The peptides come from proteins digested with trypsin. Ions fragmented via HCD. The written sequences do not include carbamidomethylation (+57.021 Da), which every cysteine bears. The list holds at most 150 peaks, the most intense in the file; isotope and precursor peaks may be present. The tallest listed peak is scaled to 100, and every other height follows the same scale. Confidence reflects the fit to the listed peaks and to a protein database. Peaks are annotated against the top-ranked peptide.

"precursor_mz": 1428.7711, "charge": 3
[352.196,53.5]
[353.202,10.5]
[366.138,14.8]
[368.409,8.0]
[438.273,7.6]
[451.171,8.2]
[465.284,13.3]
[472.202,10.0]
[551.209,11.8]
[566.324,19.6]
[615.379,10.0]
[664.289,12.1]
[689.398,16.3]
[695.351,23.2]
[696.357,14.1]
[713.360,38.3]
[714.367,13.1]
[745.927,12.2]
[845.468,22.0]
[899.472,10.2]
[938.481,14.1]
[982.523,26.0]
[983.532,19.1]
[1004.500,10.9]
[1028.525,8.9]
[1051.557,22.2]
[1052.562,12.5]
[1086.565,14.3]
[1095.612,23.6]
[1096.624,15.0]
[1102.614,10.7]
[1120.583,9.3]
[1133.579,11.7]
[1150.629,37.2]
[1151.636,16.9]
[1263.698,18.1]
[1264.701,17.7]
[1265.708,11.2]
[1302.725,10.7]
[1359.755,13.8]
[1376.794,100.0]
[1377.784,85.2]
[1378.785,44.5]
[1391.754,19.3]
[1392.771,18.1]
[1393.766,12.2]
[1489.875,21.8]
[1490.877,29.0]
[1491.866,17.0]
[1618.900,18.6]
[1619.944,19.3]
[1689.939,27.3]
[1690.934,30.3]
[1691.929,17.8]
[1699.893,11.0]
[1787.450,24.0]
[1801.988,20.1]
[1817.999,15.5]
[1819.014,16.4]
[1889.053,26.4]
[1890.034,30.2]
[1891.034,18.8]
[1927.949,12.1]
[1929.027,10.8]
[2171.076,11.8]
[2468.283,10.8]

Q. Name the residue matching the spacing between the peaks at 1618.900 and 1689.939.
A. That is a gap of 71.039, so it matches alanine (A) (residue mass 71.037).

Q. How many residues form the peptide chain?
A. It contains 38 residues.

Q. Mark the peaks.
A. y(5) = 615.379, y(7) +TE = 845.468, y(8) +H = 982.523, y(9) +L = 1095.612, y(12) +PAI = 1376.794, y(13) +L = 1489.875, y(14) +E = 1618.900, y(15) +A = 1689.939, y(16) +Q = 1817.999, y(17) +A = 1889.053, b(3) +TIH = 352.196, b(4) +L = 465.284, b(5) +T = 566.324, b(6) +M(ox) = 713.360, b(8) +PQ = 938.481, b(9) +L = 1051.557, b(10) +V = 1150.629, b(11) +L = 1263.698, b(12) +Q = 1391.754, y(12)-NH3 = 1359.755, b(6)-H2O = 695.351, b(20)-NH3 2+ = 1133.579, DLQD internal = 472.202, b(3) isotope = 353.202, b(6)-H2O isotope = 696.357, b(6) isotope = 714.367, y(8) isotope = 983.532, b(9) isotope = 1052.562, y(9) isotope = 1096.624, b(10) isotope = 1151.636, b(11) isotope = 1264.701, b(11) 2nd isotope = 1265.708, y(13) isotope = 1490.877, y(15) isotope = 1690.934, y(15) 2nd isotope = 1691.929, y(16) isotope = 1819.014

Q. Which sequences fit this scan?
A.
1. TIHLTM(ox)PQLVLQGSYDLQDLLAQAELPAILHTELNLQK - confident

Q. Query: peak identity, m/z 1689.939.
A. The annotation at m/z 1689.939 is y(15), which stands for the last 15 residues (AELPAILHTELNLQK), charge 1+.